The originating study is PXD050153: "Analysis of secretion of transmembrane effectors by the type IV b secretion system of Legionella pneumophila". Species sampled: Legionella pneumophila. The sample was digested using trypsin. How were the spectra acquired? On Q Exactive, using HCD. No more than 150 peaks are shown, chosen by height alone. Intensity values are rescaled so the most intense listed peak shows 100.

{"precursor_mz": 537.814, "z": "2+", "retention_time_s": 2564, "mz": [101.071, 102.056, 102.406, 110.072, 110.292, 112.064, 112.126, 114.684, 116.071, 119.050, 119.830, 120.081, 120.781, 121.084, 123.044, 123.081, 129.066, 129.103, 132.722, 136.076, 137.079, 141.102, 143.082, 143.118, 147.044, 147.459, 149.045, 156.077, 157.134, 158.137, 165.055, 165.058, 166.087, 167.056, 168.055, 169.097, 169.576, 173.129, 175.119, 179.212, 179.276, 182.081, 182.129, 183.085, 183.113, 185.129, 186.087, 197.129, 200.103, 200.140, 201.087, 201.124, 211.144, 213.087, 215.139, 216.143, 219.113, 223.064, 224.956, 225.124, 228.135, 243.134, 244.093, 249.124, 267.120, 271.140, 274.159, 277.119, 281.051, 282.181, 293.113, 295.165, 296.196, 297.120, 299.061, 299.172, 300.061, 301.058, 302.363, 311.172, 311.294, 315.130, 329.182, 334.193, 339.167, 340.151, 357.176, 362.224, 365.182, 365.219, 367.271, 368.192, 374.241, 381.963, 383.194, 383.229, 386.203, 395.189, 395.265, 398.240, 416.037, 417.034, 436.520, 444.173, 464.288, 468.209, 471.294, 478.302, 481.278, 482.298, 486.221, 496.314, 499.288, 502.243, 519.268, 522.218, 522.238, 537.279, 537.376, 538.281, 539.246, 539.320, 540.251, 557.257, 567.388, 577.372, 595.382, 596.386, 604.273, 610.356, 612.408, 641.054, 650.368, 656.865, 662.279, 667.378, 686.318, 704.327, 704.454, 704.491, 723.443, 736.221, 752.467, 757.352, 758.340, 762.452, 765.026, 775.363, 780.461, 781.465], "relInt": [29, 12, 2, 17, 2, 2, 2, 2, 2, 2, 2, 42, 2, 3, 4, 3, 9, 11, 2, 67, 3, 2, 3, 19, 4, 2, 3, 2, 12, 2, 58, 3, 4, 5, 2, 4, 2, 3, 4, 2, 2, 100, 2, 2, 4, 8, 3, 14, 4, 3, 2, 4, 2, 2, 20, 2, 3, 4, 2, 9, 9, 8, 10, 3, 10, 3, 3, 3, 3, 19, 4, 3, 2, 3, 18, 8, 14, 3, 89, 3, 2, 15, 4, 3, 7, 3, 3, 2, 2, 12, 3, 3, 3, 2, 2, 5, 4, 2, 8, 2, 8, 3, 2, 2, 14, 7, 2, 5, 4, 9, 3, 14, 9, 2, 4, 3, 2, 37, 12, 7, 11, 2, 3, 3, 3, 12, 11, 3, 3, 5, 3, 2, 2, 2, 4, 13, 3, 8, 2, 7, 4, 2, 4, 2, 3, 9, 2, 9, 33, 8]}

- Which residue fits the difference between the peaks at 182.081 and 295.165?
  That is a gap of 113.084, so it matches leucine or isoleucine (L/I) (residue mass 113.084).

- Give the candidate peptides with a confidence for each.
  IPAITVQGIY (near certain)

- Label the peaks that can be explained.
  182.081 → y1
295.165 → y2
211.144 → b2
282.181 → b3
395.265 → b4
496.314 → b5
595.382 → b6
723.443 → b7
780.461 → b8
478.302 → b5-H2O
577.372 → b6-H2O
762.452 → b8-H2O
367.271 → a4
567.388 → a6
752.467 → a8
299.172 → QGI internal
311.172 → TVQ-H2O internal
329.182 → TVQ internal
383.229 → PAIT internal
386.203 → TVQG internal
398.240 → VQGI internal
482.298 → PAITV internal
610.356 → PAITVQ internal
101.071 → imm. Q
136.076 → imm. Y
137.079 → imm. Y isotope
183.085 → y1 isotope
596.386 → b6 isotope
781.465 → b8 isotope

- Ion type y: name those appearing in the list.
  y1 and y2.